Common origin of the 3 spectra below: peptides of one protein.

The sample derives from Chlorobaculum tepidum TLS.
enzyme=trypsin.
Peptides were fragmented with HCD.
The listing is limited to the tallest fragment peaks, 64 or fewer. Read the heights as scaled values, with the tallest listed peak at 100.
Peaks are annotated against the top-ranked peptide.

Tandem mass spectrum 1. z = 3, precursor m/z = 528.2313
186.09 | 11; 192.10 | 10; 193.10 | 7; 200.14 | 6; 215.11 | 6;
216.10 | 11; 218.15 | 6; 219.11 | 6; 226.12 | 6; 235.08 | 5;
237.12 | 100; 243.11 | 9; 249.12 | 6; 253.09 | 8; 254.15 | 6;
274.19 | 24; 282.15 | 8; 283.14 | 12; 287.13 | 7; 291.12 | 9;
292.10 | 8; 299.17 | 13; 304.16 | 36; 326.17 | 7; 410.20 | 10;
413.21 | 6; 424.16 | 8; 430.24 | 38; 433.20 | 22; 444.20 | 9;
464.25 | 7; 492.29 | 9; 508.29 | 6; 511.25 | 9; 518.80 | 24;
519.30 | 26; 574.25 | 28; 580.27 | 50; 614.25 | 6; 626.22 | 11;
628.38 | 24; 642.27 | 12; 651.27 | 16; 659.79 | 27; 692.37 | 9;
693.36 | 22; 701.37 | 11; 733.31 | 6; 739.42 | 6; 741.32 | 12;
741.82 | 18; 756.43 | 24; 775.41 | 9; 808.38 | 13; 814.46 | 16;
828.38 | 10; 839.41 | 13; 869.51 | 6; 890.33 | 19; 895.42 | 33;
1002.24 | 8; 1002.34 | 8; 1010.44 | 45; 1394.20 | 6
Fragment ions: 304.16: y2 | 433.20: y3 | 580.27: y4 | 693.36: y5 | 808.38: y6 | 895.42: y7 | 1010.44: y8 | 574.25: y9++ | 659.79: y11++ | 741.32: y12++ | 890.33: b8 | 287.13: y2-NH3 | 651.27: y11-NH3++ | 237.12: a2 | 253.09: internal-HD | 424.16: internal-GNHD | 741.82: y12++ iso1
Peptide call: TYGNHDSDLFEER
Conf.: 0.99
Probably co-isolated: QGIQVVPSAR (2+, m/z 527.80): 186.09: b2 | 299.17: b3 | 430.24: y4 | 628.38: y6 | 756.43: y7 | 869.51: y8

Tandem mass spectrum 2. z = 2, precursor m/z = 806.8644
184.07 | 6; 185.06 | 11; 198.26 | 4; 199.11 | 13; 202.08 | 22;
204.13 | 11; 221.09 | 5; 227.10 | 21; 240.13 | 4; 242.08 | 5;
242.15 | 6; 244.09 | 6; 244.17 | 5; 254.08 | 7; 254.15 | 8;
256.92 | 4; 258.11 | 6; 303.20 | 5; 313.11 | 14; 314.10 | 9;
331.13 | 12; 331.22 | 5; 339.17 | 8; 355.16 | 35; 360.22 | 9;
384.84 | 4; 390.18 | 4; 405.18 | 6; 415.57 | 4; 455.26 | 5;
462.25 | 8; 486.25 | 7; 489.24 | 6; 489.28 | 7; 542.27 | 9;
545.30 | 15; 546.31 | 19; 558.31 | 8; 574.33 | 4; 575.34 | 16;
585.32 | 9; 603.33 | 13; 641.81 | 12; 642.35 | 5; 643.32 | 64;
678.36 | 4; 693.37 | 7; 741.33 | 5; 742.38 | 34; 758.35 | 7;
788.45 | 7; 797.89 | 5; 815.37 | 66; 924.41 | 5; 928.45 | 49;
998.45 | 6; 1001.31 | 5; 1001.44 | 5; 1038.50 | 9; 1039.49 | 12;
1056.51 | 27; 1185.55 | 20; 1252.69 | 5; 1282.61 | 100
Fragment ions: 542.27: y4 | 643.32: y5 | 758.35: y6 | 815.37: y7 | 928.45: y8 | 1056.51: y9 | 1185.55: y10 | 1282.61: y11 | 641.81: y11++ | 202.08: b2 | 331.13: b3 | 1038.50: y9-H2O | 1039.49: y9-NH3 | 184.07: b2-H2O | 185.06: b2-NH3 | 313.11: b3-H2O | 314.10: b3-NH3 | 199.11: internal-EP-CO | 227.10: internal-EP | 242.15: internal-QL | 258.11: internal-EQ | 355.16: internal-PEQ
Peptide call: NSEPEQLGDTGFYR
Conf.: 0.99

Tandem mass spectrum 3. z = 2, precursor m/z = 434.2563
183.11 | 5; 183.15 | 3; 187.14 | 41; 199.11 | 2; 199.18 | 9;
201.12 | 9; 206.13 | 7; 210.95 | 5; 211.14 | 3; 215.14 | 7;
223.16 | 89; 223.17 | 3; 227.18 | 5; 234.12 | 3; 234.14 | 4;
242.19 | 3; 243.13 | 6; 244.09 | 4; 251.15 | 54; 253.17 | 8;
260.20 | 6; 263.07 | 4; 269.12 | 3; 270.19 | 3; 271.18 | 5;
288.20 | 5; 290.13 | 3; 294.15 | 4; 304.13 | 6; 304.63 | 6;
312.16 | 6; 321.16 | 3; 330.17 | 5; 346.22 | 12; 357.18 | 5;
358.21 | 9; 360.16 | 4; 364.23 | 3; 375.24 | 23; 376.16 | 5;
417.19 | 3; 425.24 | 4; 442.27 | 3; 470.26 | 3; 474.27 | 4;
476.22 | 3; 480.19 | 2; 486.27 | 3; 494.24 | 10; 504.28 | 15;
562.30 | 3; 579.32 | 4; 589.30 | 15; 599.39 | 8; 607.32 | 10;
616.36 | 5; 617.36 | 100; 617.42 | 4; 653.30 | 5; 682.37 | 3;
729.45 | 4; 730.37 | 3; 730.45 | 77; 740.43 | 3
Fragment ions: 288.20: y2 | 375.24: y3 | 504.28: y4 | 617.36: y5 | 730.45: y6 | 251.15: b2 | 364.23: b3 | 270.19: y2-H2O | 271.18: y2-NH3 | 358.21: y3-NH3 | 486.27: y4-H2O | 346.22: b3-H2O | 562.30: b5-H2O | 223.16: a2 | 183.11: internal-SI-H2O | 199.18: internal-LL-CO | 201.12: internal-SI | 215.14: internal-LE-CO | 227.18: internal-LL | 243.13: internal-LE | 312.16: internal-LES-H2O | 330.17: internal-LES
Peptide call: HLLESIR
Conf.: 0.99
Probably co-isolated: HLGADLIK (2+, m/z 433.76): 260.20: y2 | 494.24: b5 | 607.32: b6 | 616.36: y6 | 729.45: y7

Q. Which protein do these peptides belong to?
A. Uncharacterized protein (CT0880, Q8KE13).

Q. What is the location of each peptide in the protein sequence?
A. TYGNHDSDLFEER (158-170), HLLESIR (177-183), NSEPEQLGDTGFYR (375-388).

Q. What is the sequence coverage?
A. They account for 34 of the protein's 407 residues (8%).